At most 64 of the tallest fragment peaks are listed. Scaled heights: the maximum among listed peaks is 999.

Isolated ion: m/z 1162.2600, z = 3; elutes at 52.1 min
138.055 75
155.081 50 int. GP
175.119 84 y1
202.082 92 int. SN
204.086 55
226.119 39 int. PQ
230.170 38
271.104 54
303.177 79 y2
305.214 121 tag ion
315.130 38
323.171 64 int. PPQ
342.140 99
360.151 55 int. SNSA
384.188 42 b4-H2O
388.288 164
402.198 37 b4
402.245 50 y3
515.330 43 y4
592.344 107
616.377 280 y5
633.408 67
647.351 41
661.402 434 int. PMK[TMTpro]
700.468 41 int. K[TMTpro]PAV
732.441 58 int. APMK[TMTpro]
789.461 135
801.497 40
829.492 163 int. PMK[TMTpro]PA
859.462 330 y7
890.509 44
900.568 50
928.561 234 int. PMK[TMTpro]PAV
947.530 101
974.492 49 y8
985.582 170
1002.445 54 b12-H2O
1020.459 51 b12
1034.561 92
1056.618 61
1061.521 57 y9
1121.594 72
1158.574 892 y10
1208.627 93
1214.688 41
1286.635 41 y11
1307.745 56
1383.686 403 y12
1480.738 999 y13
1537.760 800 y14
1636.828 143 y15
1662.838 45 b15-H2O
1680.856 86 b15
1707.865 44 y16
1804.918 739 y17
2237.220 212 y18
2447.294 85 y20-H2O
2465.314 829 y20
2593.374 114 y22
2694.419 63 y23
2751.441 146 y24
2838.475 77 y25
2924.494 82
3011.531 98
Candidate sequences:
1. ISNSASSSGTGAPMK[TMTpro]PAVGPPQPSDQDTLVQR - 0.99
Modifications: a TMTpro tag on K15; Calculated mass: 3483.7589 Da; Explained intensity: 81%; Backbone bonds with an ion: 23 of 31; Protein match: PDZ and LIM domain protein 5 (Pdlim5, Q62920); Location: 371-402; Taxon: Rattus norvegicus; Observed mass: 3483.758 Da; Stretches of unproven order: I1-S4, A5-S7, G11-A12, P13-M14, Q26-D27

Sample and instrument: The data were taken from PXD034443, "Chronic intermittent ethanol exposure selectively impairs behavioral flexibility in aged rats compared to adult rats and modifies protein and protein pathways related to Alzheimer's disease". Species sampled: Rattus norvegicus. Sample details: material: hippocampus; time: young adult (8 weeks old at start); tmt mix: ethanol gavage and water gavage rats; fraction: 19. The digest was prepared with trypsin. Mass spectrometer: Q Exactive HF.